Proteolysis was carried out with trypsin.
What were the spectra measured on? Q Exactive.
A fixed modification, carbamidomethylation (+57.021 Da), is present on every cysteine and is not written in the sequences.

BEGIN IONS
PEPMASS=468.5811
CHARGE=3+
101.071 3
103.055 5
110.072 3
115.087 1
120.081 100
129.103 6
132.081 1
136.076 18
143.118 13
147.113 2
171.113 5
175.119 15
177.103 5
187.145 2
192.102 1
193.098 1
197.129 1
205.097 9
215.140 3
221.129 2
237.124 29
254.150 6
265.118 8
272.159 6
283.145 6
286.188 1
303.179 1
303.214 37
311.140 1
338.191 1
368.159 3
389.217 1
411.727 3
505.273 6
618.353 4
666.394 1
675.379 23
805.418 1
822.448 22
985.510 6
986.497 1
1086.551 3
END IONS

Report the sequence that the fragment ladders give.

The precursor ion at m/z 468.5811 carries charge 3+, so its neutral mass is 1402.721 Da.

Starting from water plus a proton (19.018), the y series reads from the C-terminus:
y1 175.119: +156.101 = R
y2 303.214: +128.095 = K
y4 505.273: +202.059 = a gap that may be A + M, or D + S (this step gives no order)
y5 618.353: +113.080 = L/I
y6 675.379: +57.026 = G
y7 822.448: +147.069 = F
y8 985.510: +163.062 = Y
y9 1086.551: +101.041 = T
Mass difference, last y ion to MH+: 317.18 = a gap, not read here

b series read N-terminus first; origin at a proton (1.007):
b2 205.097: +204.090 = a gap that may be F + G (this step gives no order)
b(n) 986.497: +781.400 = a gap, not read here
End of the b ladder to MH+ - H2O: 399.22 = a gap, not read here

Joining the ladders at b 205.097 and y 1086.551: 113.09 = L/I
Joining the ladders at b 986.497 and y 505.273: 87.03 = S
Joining the ladders at b 986.497 and y 303.214: 115.03 = D

The steps fix [204.090 Da]LTYFGLSDKR, where a mass stands for residues that they leave open. Mass does not tell L from I, so L stands for either.

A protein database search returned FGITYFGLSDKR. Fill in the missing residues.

The gap of 204.090 is FG, calculated 204.090.
The whole peptide comes to 1402.725 Da, against 1402.721 measured.

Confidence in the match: 0.99
Matched peaks:
ion	m/z
immonium F	120.081
immonium Y	136.076
GI-28 internal	143.118
GI internal	171.113
y(1)	175.119
a(2)	177.103
IT-28 internal	187.145
IT-18 internal	197.129
b(2)	205.097
IT internal	215.140
TY-28 internal	237.124
GIT-18 internal	254.150
TY internal	265.118
GIT internal	272.159
YF-28 internal	283.145
y(2)-17	286.188
y(2)	303.214
YF internal	311.140
y(6)^2	338.191
YFG internal	368.159
y(7)^2	411.727
y(4)	505.273
y(5)	618.353
y(6)	675.379
y(7)-17	805.418
y(7)	822.448
y(8)	985.510
b(9)	986.497
y(9)	1086.551